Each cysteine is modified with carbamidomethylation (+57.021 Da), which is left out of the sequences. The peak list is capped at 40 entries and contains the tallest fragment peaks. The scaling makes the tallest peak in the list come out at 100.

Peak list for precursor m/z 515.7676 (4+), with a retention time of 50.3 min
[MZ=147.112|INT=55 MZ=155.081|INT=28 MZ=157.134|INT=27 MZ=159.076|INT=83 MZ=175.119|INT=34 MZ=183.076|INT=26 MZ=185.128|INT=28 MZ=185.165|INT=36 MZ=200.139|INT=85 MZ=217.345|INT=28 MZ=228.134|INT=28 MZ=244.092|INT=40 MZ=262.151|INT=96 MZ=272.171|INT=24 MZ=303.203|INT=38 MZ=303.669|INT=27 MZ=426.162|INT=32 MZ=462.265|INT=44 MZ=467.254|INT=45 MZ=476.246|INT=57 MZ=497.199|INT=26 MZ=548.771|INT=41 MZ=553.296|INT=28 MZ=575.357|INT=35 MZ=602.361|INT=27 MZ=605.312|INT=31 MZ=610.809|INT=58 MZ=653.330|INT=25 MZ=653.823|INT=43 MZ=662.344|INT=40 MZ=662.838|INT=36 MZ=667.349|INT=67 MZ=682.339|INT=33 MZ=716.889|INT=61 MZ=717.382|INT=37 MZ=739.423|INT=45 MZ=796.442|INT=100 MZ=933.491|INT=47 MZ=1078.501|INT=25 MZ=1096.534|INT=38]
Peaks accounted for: y1 (175.119) | y6 (602.361) | y7 (739.423) | y8 (796.442) | y9 (933.491) | y9^2 (467.254) | y11^2 (553.296) | y12^2 (610.809) | y13^2 (667.349) | y14^2 (716.889) | b2-H2O (183.076) | b5-H2O (426.162) | b6-H2O (497.199) | internal AGV (228.134) | internal GAD (244.092)
Suggested sequence: EAGADAIVIDTAHGHSAGVLR - 0.90
Modifications: none
Theoretical neutral mass: 2059.0447 Da
Bonds covered: 9 of 20
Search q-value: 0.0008
Taxon: Streptococcus mutans
Residues the ladder does not order: E1-I7, T11-A12, S16-L20

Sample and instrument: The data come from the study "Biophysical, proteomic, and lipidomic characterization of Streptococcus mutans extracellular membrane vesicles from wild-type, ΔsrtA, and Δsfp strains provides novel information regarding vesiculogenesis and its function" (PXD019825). Origin (species): Streptococcus mutans serotype C. Conditions of this sample: material: cytoplasmic membrane; medium: Terleckyj defined medium; genotype: wild type. Digestion of the proteins employed trypsin. Analysis was carried out on Q Exactive HF.